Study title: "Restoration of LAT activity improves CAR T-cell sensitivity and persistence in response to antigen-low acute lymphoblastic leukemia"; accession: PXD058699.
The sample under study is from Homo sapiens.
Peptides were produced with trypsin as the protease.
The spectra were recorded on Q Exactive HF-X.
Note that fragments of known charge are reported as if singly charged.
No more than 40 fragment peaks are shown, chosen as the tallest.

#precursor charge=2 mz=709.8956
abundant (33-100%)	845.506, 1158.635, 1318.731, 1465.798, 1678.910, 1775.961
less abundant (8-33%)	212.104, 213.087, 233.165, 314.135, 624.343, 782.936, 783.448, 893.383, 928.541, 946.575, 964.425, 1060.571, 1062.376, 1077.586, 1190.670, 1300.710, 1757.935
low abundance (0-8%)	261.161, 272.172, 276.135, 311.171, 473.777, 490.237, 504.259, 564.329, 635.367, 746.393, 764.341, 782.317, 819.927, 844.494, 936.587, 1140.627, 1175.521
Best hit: LFPDTPLALDANK[Label:2H(4)] (confidence 90%)
Error: +0.8 ppm | Intensity explained: 24% | Bonds covered: 5 of 12 | Protein match: Interleukin enhancer-binding factor 3 (ILF3, Q12906) | Protein's organism: Homo sapiens | Stretches of unproven order: L1-F2, P3-D4, P6-L7, L9-K13
Peak identities: 233.165: a2+ | 261.161: b2+ | 314.135: int PDT | 473.777: y9++ | 564.329: y5+ | 635.367: y6+ | 845.506: y8+ | 928.541: y9-H2O+ | 1140.627: y11-H2O+ | 1158.635: y11+